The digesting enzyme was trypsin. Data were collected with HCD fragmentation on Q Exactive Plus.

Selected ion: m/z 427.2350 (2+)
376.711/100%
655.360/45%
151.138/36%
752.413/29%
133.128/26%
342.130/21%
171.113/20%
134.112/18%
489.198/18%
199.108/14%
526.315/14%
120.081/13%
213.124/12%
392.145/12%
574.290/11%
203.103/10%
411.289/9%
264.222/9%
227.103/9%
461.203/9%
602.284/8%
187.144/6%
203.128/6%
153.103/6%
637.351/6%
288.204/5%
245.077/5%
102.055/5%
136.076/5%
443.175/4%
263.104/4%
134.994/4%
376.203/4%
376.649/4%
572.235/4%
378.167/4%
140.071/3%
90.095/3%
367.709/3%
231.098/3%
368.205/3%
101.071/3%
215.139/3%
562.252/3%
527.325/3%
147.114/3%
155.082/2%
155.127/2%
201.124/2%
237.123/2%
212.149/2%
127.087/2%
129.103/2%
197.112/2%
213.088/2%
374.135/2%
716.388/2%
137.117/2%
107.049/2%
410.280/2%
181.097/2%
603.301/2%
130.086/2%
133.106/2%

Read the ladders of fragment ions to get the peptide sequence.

The precursor at m/z 427.2350, charge 2+, has a neutral mass of 852.455 Da.

We read the y series from the C-terminus, starting from water plus a proton (19.018):
y1 151.138: +132.120 = K(+4.03)
y2 264.222: +113.084 = L/I
y3 411.289: +147.067 = F
y4 526.315: +115.026 = D
y5 655.360: +129.045 = E
y6 752.413: +97.053 = P
Going from the last y ion to the whole peptide (MH+): 101.05 = T

b-ion ladder, read starting at the N-terminus, from a single proton (1.007):
b2 199.108: +198.101 = tentatively P + T, order unknown
b4 443.175: +244.067 = tentatively D + E, order unknown
From the last b ion to the whole peptide (MH+ - H2O): 392.28 = an unassigned stretch

TPEDFLK[Label:2H(4)] is the matched peptide, and its calculated mass is 852.453 Da. These steps cannot tell L from I.

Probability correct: 99%
Ions assigned:
102.055,immonium E
120.081,immonium F
133.128,y1-18
134.112,y1-17
151.138,y1
171.113,a2
181.097,b2-18
199.108,b2
227.103,int(PE)
245.077,int(ED)
263.104,int(DF)
264.222,y2
342.130,int(PED)
367.709,y6-18(2+)
374.135,int(EDF-18)
376.711,y6(2+)
392.145,int(EDF)
411.289,y3
443.175,b4
489.198,int(PEDF)
526.315,y4
572.235,b5-18
602.284,int(PEDFL)
637.351,y5-18
655.360,y5
752.413,y6